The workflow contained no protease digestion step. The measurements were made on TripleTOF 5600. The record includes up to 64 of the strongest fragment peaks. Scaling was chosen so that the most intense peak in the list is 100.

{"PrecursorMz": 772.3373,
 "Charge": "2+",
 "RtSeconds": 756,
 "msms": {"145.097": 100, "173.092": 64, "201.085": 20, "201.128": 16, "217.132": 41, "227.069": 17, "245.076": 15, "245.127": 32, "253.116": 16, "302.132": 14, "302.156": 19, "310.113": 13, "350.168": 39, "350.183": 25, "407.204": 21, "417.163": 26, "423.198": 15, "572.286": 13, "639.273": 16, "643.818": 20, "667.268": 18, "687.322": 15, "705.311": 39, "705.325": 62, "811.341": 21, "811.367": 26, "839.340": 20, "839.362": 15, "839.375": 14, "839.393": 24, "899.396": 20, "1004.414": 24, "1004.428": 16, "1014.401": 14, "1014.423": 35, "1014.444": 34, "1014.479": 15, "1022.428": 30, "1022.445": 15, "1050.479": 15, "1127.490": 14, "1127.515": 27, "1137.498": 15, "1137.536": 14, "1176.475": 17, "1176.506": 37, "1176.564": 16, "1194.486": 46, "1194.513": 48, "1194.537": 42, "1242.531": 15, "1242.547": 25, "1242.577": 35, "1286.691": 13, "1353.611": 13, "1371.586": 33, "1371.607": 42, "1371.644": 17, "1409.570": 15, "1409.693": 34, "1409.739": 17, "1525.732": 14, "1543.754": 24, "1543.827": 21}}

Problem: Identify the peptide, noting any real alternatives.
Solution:
1. TAEDLDGHPNSGPFS [99%]

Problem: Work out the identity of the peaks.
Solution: y2 = 253.116, y3 = 350.168, y7 = 705.325, y9 = 899.396, y10 = 1014.423, y11 = 1127.515, y12 = 1242.531, y13 = 1371.586, b2 = 173.092, b3 = 302.132, b4 = 417.163, b8 = 839.362, b11 = 1137.498, b12 = 1194.513, y7-H2O = 687.322, b12-H2O = 1176.506, a2 = 145.097, DGH internal = 310.113, LDGH internal = 423.198

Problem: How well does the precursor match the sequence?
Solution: Calculated m/z 772.3366 implies an error of +0.9 ppm.

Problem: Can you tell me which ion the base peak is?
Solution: m/z 145.097 is assigned as a2, that is, the first 2 residues (TA), charge 1+, minus CO.

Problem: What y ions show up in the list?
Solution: y2, y3, y7, y9, y10, y11, y12 and y13.

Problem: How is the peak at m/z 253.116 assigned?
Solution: m/z 253.116: y2, the last 2 residues (FS), charge 1+.